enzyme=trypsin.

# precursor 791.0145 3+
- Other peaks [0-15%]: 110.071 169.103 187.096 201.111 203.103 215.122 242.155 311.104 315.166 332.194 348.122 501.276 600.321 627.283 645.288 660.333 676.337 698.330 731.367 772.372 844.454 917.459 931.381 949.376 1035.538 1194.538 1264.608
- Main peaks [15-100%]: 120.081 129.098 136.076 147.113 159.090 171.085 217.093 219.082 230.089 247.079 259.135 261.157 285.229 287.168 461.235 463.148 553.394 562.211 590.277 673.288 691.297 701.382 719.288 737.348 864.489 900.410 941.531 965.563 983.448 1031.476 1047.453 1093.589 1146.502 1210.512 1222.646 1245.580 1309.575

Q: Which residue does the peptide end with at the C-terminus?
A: The residue is lysine (K).

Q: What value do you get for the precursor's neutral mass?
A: 2370.022 Da, found by subtracting 1.00728 from the m/z and multiplying the difference by 3.

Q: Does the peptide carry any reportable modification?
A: Yes - oxidation on M13.

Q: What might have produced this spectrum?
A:
1) DMTDVWSGGIVYM(+15.99)YFEEANK | 0.99

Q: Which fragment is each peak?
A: imm. Y at 136.076, y7 at 900.410, a2 at 219.082, y6 at 737.348, y9 at 1210.512, imm. F at 120.081, b2 at 247.079, imm. W at 159.090, y8 at 1047.453, b4 at 463.148, y5 at 590.277, y10 at 1309.575, y8-CH4SO at 983.448, y10-CH4SO at 1245.580, y1 at 147.113, y4 at 461.235, y2 at 261.157, b5 at 562.211, b9 at 949.376, y3-NH3 at 315.166, y3 at 332.194, b3 at 348.122, internal YM(+15.99) at 311.104

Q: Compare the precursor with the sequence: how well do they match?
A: The mass error is +1.4 ppm, as the calculated m/z is 791.0134.

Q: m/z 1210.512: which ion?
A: The peak at m/z 1210.512 is y9: the last 9 residues (YMYFEEANK), charge 1+.

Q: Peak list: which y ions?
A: y1, y2, y3, y4, y5, y6, y7, y8, y9 and y10.